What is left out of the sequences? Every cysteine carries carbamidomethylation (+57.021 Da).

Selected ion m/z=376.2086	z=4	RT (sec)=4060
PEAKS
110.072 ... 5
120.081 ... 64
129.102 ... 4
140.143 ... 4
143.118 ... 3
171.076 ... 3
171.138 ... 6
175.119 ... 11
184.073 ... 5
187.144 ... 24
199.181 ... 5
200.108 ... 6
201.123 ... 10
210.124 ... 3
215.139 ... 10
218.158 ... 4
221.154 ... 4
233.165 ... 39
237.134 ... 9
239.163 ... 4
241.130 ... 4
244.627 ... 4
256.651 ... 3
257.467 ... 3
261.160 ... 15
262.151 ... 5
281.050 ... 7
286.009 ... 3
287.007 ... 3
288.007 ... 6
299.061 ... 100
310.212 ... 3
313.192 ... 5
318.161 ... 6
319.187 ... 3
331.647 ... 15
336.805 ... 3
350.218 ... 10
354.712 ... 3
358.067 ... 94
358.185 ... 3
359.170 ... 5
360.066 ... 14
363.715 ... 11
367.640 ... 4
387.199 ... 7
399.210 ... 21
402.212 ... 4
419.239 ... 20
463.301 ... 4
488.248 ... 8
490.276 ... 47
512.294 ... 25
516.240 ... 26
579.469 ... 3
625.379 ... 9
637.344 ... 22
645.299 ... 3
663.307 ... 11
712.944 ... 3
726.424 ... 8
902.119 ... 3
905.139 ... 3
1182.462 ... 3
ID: TREEFLTLIHSR
Conf.: confident, 99%
Also possible: none
PTMs: none | Theoretical neutral mass: 1500.8049 Da | Mass error: +0.3 ppm | Matched intensity: 30% | Bond coverage: 9 of 11 | Taxon: Phaffia rhodozyma | Stretches of unproven order: T1-E3
Ion assignments: 110.07 is Imm-H, 120.08 is Imm-F, 175.12 is y1, 200.11 is y3²⁺, 241.13 is b2-NH3, 256.65 is y4²⁺, 262.15 is y2, 313.19 is y5²⁺, 354.71 is y6-H2O²⁺, 363.72 is y6²⁺, 387.20 is b3, 399.21 is y3, 488.25 is a4, 512.29 is y4, 516.24 is b4, 625.38 is y5, 645.30 is b5-H2O, 663.31 is b5, 726.42 is y6

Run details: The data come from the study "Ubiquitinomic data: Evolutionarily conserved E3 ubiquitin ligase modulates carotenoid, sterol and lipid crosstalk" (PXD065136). Organism of origin: Phaffia rhodozyma. The sample: strain: CBS 6938; genotype: wild type; material: cells; time: 12 h culture; extract: K-ε-GG ubiquitin remnant peptide enrichment. Digestion was done with trypsin. Tandem mass spectra were obtained on Q Exactive HF-X by means of HCD fragmentation.